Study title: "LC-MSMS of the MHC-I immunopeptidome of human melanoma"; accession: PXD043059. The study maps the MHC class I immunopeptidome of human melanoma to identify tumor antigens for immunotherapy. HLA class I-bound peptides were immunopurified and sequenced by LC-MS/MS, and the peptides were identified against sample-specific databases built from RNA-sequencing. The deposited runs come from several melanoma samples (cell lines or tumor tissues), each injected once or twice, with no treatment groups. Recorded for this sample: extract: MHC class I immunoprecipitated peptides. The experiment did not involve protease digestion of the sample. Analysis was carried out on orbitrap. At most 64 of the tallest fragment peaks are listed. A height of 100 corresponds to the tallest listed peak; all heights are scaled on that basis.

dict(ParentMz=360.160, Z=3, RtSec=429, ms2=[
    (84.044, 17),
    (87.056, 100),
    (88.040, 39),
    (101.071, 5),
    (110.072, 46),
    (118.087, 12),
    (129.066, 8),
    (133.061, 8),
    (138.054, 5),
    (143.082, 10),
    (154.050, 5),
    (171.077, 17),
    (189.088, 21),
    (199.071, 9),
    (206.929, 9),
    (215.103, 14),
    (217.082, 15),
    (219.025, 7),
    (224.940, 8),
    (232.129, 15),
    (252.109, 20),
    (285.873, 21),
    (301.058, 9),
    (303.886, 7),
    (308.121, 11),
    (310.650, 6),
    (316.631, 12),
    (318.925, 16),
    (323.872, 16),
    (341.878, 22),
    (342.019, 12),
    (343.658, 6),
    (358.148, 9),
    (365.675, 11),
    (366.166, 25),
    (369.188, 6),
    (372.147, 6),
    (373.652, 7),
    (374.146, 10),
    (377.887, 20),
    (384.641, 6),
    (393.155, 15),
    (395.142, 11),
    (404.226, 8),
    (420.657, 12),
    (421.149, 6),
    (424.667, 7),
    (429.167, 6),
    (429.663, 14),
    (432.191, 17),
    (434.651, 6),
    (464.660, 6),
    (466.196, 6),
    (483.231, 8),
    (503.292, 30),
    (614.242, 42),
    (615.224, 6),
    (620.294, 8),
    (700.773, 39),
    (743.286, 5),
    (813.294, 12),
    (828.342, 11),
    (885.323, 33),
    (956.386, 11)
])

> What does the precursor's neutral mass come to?
1077.458 Da [(m/z − 1.00728) × 3].

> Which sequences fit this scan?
{"NTDQHNHNV": "99%"}

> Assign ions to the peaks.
{"84.044": "imm. Q-NH3", "87.056": "a1", "88.040": "imm. D", "101.071": "imm. Q", "110.072": "imm. H", "118.087": "y1", "199.071": "b2-NH3", "215.103": "y2-NH3", "232.129": "y2", "310.650": "y5++", "366.166": "y6-NH3++", "369.188": "y3", "432.191": "y7++", "483.231": "y4", "620.294": "y5"}

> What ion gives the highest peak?
That's a1 at m/z 87.056, in other words the first residue (N), charge 1+, minus CO.